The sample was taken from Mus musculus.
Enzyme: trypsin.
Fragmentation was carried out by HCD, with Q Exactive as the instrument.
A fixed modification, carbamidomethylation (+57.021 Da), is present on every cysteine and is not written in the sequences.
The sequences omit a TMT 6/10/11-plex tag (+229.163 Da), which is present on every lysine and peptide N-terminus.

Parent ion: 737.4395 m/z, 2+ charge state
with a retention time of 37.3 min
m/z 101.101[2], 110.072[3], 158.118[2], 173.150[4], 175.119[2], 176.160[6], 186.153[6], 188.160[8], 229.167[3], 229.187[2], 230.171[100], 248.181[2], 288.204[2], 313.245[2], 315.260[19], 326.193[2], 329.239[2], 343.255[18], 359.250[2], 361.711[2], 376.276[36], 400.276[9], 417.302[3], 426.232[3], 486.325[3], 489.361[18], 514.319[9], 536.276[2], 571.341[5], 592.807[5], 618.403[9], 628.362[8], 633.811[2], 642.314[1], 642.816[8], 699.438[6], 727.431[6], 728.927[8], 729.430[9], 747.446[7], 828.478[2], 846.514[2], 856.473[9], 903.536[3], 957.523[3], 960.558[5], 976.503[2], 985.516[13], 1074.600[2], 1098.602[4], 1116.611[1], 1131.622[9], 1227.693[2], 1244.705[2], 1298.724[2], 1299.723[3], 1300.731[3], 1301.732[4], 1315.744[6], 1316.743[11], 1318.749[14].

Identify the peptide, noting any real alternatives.
IGNGGVEEIK
Assignment confidence: 0.99
Close rivals: none in contention

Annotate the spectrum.
intact tag (230.171), a1 (315.260), b1 (343.255), y1-NH3 (359.250), y1 (376.276), b2 (400.276), a3 (486.325), y2 (489.361), b3 (514.319), b4 (571.341), y3 (618.403), b5 (628.362), a6 (699.438), b6 (727.431), prec-NH3++ (728.927), y4-H2O (729.430), y4 (747.446), a7 (828.478), y5 (846.514), b7 (856.473), y6 (903.536), a8 (957.523), y7 (960.558), b8 (985.516), y8 (1074.600), b9 (1098.602), y9 (1131.622)